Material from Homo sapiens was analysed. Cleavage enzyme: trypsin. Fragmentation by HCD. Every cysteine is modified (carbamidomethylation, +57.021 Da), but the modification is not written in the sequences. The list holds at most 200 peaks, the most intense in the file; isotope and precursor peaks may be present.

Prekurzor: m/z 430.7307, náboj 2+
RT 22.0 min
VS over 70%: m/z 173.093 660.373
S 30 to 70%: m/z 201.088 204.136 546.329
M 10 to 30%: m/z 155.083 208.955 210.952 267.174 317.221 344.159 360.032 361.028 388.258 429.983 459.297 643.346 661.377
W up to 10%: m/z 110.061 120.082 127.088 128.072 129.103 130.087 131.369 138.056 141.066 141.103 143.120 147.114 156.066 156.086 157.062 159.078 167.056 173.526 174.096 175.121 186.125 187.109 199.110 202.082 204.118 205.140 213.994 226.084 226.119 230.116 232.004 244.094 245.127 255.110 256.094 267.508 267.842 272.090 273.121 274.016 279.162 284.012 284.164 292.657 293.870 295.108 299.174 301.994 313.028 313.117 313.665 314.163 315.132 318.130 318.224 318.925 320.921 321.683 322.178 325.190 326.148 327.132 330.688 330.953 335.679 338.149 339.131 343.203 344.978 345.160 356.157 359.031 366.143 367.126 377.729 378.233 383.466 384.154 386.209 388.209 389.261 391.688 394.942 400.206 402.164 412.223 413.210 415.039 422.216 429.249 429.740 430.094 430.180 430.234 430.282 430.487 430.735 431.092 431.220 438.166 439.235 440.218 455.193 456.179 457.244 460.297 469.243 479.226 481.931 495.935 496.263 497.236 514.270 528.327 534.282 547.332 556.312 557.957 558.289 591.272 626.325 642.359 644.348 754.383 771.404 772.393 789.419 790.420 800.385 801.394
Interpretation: AENSAALGK [almost certain]
Modified residues: none; Calculated monoisotopic mass: 859.4399 Da; Mass error: +8.0 ppm; Intensity explained: 66%; Neutral mass: 859.447 Da; Residues the ladder does not order: none
Peak assignments:
* 147.11 = y1
* 204.14 = y2
* 317.22 = y3
* 388.26 = y4
* 459.30 = y5
* 546.33 = y6
* 660.37 = y7
* 330.69 = y7++
* 789.42 = y8
* 201.09 = b2
* 315.13 = b3
* 402.16 = b4
* 129.10 = y1-H2O
* 130.09 = y1-NH3
* 186.13 = y2-H2O
* 187.11 = y2-NH3
* 642.36 = y7-H2O
* 643.35 = y7-NH3
* 321.68 = y7-H2O++
* 322.18 = y7-NH3++
* 771.40 = y8-H2O
* 772.39 = y8-NH3
* 386.21 = y8-H2O++
* 384.15 = b4-H2O
* 455.19 = b5-H2O
* 456.18 = b5-NH3
* 173.09 = a2
* 422.22 = precursor-NH3++
* 141.07 = int. SA-H2O
* 159.08 = int. SA
* 202.08 = int. NS
* 226.08 = int. EN-H2O
* 230.12 = int. SAA
* 244.09 = int. EN
* 255.11 = int. NSA-H2O
* 273.12 = int. NSA
* 344.16 = int. NSAA
* 174.10 = a2 isotope
* 205.14 = y2 isotope
* 318.22 = y3 isotope
* 345.16 = int. NSAA isotope
* 389.26 = y4 isotope
* 460.30 = y5 isotope
* 547.33 = y6 isotope
* 644.35 = y7-NH3 isotope
* 661.38 = y7 isotope
* 790.42 = y8 isotope